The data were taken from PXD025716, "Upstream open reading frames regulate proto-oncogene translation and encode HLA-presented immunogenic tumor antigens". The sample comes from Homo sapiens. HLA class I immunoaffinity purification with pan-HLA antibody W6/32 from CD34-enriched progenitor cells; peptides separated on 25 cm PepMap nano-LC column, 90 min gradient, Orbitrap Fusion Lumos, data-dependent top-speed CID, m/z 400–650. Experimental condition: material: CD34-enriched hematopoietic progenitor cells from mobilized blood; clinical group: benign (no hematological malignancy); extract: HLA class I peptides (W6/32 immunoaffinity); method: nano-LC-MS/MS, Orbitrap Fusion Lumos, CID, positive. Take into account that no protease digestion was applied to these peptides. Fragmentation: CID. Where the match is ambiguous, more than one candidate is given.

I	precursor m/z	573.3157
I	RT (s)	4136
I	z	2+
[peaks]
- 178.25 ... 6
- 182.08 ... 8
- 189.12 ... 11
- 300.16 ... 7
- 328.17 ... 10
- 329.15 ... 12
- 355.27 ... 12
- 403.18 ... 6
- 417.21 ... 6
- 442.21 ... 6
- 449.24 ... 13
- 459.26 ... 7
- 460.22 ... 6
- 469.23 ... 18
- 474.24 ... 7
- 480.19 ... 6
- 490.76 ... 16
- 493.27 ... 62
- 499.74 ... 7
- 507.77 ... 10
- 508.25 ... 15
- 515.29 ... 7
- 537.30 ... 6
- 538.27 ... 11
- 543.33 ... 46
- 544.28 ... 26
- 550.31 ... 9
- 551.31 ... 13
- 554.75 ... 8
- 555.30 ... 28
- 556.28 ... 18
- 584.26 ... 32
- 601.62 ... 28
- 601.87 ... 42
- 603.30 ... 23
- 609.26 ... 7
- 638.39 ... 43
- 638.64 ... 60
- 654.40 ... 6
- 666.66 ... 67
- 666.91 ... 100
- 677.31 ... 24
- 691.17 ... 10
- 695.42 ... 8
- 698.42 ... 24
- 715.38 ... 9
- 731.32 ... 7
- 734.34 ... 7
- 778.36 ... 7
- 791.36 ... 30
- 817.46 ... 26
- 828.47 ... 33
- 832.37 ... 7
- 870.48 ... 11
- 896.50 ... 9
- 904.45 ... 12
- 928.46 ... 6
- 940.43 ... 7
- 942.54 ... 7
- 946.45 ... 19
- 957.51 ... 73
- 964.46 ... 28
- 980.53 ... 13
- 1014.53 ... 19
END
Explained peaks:
  189.12 y2
  300.16 y3-H2O
  355.27 b3
  507.77 b10++
  543.33 b5
  603.30 y6
  715.38 b7
  734.34 y7
  791.36 y8
  828.47 b8
  904.45 y9
  957.51 b9
  1014.53 b10
First choice: KLLGMGDIEGL, 99%
Mods: none | Molecular formula: C50H88N12O16S | Precursor error: +0.6 ppm | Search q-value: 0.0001 | Source protein: Signal recognition particle subunit SRP54 (SRP54, P61011) | Residues: 293-303 | Taxon: Homo sapiens | Measured neutral mass: 1144.617 Da | Stretches of unproven order: K1-L2, G6-D7